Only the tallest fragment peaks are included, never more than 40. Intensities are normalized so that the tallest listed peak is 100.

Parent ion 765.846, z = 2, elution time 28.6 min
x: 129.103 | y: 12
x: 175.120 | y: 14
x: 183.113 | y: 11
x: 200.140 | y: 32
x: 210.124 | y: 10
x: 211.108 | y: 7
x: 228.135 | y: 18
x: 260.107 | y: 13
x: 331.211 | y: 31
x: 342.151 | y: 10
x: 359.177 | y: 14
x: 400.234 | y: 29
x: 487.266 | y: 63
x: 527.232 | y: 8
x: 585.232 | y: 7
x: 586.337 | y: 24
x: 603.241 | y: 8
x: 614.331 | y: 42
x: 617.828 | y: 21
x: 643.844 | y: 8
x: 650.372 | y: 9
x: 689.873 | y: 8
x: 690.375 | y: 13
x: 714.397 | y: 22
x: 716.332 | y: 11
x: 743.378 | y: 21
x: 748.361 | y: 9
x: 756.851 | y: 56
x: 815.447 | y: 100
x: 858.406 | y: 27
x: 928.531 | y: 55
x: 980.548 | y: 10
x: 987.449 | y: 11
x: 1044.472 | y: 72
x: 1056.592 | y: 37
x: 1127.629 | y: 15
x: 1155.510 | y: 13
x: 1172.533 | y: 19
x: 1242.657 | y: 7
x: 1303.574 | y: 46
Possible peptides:
1) QVMQGEDEPADGVR	0.99
Formula: C61H99N19O25S | Monoisotopic mass: 1529.6780 Da | Explained intensity: 49% | Backbone bonds with an ion: 9 of 13 | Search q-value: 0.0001 | Protein match: Adhesion G protein-coupled receptor G3 (Adgrg3, Q8R0T6) | Protein positions: 117-130 | Order not shown by the fragments: Q1-V2, P9-D11, G12-V13
Interpreted peaks: 175.120 y1, 331.211 y3, 614.331 y6, 743.378 y7, 858.406 y8, 987.449 y9, 1044.472 y10, 1172.533 y11, 1303.574 y12, 228.135 b2, 359.177 b3, 1155.510 y11-NH3, 210.124 b2-H2O, 211.108 b2-NH3, 342.151 b3-NH3, 527.232 b5-NH3, 200.140 a2, 756.851 parent-H2O++, 260.107 int(MQ)

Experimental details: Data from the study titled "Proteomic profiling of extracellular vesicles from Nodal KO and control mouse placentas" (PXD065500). Sample source (organism): Mus musculus. Protein digestion was performed with trypsin. The instrument was Orbitrap Fusion.